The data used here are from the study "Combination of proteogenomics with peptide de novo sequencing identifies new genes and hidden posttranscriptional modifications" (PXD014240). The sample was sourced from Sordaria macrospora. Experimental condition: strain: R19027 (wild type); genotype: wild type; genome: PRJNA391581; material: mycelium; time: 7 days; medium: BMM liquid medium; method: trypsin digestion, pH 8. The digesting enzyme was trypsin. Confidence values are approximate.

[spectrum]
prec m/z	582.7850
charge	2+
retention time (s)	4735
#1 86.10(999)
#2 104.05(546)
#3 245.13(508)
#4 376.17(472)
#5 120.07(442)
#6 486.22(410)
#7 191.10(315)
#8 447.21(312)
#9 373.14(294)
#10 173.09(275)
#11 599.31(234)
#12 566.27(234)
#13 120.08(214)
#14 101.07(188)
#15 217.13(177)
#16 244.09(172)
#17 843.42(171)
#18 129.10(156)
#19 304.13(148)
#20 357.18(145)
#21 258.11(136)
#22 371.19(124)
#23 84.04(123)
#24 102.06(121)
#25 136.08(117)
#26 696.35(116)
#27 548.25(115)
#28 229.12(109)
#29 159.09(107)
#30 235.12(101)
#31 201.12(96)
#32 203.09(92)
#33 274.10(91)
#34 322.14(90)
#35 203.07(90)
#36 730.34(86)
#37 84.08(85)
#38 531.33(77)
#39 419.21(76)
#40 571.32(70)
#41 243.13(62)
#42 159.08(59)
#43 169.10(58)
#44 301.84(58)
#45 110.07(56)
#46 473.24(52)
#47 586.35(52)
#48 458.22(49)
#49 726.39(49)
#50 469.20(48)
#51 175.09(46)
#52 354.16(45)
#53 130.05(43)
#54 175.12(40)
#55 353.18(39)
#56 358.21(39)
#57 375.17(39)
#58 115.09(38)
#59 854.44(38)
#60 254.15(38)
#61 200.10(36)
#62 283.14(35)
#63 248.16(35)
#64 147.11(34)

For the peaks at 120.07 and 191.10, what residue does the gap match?
The difference is 71.03, which corresponds to alanine (A), residue mass 71.04.

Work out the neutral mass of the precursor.
The expression (m/z − 1.00728) × 2 evaluates to 1163.555 Da.

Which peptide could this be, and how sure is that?
* IDQELPFMAT	99%

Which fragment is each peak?
84.04 is immonium E-18, 86.10 is immonium L/I, 101.07 is immonium Q, 102.06 is y1-18, 104.05 is immonium M, 120.07 is y1, 120.08 is immonium F, 173.09 is y2-18, 175.09 is int. MA-28, 191.10 is y2, 201.12 is a2, 203.09 is int. MA, 217.13 is int. PF-28, 229.12 is b2, 243.13 is int. EL, 244.09 is int. DQ, 245.13 is int. PF, 258.11 is int. QE, 304.13 is y3-18, 322.14 is y3, 353.18 is int. QEL-18, 357.18 is b3, 358.21 is int. LPF, 371.19 is int. QEL, 373.14 is int. DQE, 376.17 is int. PFM, 447.21 is int. PFMA, 469.20 is b4-17, 486.22 is b4, 548.25 is y5-18, 566.27 is y5, 599.31 is b5, 696.35 is b6, 843.42 is b7

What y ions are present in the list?
y1, y2, y3 and y5.

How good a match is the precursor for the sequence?
m/z (calc) = 582.7839; error = +1.9 ppm.

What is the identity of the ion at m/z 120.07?
m/z 120.07 corresponds to y1, i.e. the last residue (T), charge 1+.

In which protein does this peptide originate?
Adenylosuccinate lyase (SMACR_05360, A0A8S8ZNG2), residues 352 to 361.